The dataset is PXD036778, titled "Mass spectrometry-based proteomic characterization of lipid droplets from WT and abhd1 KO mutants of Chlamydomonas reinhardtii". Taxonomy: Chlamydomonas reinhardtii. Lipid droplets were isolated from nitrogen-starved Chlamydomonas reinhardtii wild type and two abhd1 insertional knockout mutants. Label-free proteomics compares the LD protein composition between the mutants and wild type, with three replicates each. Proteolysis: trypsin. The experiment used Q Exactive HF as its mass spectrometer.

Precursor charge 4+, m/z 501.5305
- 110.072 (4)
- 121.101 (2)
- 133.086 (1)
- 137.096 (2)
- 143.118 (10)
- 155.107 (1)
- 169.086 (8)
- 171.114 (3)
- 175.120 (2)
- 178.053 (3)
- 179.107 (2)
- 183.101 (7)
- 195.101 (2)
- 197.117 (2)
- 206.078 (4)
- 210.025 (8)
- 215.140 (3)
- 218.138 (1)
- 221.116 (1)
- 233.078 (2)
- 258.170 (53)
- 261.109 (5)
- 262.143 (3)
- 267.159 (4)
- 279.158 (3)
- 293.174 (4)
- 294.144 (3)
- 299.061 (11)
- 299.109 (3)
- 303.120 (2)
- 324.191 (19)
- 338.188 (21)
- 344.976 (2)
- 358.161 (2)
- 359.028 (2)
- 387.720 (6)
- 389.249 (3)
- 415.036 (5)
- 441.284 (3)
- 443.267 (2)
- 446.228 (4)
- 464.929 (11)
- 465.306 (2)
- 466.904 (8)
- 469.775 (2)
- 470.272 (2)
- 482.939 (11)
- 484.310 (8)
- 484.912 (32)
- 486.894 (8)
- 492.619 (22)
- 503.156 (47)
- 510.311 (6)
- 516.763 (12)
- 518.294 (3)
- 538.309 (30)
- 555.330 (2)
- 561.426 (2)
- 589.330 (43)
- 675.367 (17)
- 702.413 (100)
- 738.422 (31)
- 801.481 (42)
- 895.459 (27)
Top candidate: GLLEDPRVNAHVLAELTR (confidence 0.99)
Modifications: none | Elemental formula: C87H147N27O27 | Calculated monoisotopic mass: 2002.0960 Da | Error: -1.5 ppm | Cleavages seen: 9 of 17 | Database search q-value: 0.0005 | Organism: Chlamydomonas reinhardtii | Neutral mass: 2002.093 Da | Stretches of unproven order: G1-L2, L3-D5, P6-A10, L16-T17
Labelled peaks:
imm(H)	110.072
a2	143.118
b2	171.114
y1	175.120
int. LED	358.161
y3	389.249
y8^2	469.775
y13^3	492.619
y4	518.294
int. PRVNA	538.309
y5	589.330
int. PRVNAH	675.367
y6	702.413
y13^2	738.422
y7	801.481